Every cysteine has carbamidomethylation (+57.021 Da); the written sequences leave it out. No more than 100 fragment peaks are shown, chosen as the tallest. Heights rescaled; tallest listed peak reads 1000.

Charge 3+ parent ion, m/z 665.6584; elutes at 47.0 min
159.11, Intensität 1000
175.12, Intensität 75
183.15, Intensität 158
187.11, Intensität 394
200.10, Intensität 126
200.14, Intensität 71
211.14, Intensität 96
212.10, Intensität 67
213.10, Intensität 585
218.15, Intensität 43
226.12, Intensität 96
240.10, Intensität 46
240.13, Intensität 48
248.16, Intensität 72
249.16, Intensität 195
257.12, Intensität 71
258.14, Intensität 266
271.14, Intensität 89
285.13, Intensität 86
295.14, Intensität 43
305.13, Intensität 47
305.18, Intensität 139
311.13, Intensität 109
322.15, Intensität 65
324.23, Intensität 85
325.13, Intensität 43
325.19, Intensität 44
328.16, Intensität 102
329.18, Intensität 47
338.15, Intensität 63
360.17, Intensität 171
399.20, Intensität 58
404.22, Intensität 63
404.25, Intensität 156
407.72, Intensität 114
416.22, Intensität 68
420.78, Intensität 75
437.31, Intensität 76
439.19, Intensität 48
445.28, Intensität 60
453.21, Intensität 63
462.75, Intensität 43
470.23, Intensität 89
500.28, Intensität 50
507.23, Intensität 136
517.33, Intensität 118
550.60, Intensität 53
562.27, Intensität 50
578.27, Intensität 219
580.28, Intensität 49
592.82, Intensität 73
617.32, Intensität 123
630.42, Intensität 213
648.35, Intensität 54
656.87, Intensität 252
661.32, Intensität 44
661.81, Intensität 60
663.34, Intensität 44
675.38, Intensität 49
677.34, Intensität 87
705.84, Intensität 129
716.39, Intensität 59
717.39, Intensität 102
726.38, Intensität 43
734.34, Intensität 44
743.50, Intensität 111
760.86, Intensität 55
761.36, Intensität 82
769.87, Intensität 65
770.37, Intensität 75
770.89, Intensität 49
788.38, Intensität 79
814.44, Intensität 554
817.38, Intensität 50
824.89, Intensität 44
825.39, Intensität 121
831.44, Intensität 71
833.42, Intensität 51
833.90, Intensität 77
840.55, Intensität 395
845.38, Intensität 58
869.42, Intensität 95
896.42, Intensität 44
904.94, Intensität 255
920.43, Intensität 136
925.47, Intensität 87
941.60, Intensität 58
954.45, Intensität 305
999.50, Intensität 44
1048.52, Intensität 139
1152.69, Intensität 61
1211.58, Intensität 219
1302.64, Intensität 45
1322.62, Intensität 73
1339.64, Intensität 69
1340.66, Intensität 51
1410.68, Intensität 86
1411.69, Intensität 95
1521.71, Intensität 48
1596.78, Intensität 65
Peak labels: [(159.11, "a2+"), (213.10, "y2+"), (187.11, "b2+"), (258.14, "b3+"), (904.94, "y16++"), (1211.58, "y10+"), (578.27, "y5+"), (360.17, "y3+"), (1048.52, "y9+"), (507.23, "y4+"), (920.43, "y8+"), (705.84, "y12++"), (200.10, "int(AQ)"), (825.39, "y14-NH3++"), (328.16, "int(AQQ)"), (1411.69, "y12+ isotope"), (869.42, "y15++"), (271.14, "int(AAQ)"), (677.34, "y6+"), (1410.68, "y12+"), (285.13, "int(FH)"), (761.36, "y13-NH3++"), (833.90, "y14++"), (770.37, "y13++ isotope"), (1322.62, "y11-NH3+"), (257.12, "int(QQ)"), (1339.64, "y11+"), (769.87, "y13++"), (661.81, "y11-NH3++"), (399.20, "int(AAQQ)"), (760.86, "y13-H2O++"), (240.13, "b3-H2O+"), (1521.71, "y13-NH3+"), (329.18, "b4+"), (824.89, "y14-H2O++"), (896.42, "y16-NH3++"), (661.32, "y11-H2O++")]
Likeliest peptide: SVAAQQAQYKDQVAFFHG, 99%
Molecular formula: C90H131N25O27
Theoretical neutral mass: 1993.9646 Da
Intensity explained: 48%
Bonds covered: 14 of 17
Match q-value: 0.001
Precursor neutral mass: 1993.953 Da
Specificity: one end was not made by the enzyme

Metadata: The digest was prepared with trypsin. Data were collected with HCD fragmentation on Orbitrap Fusion Lumos.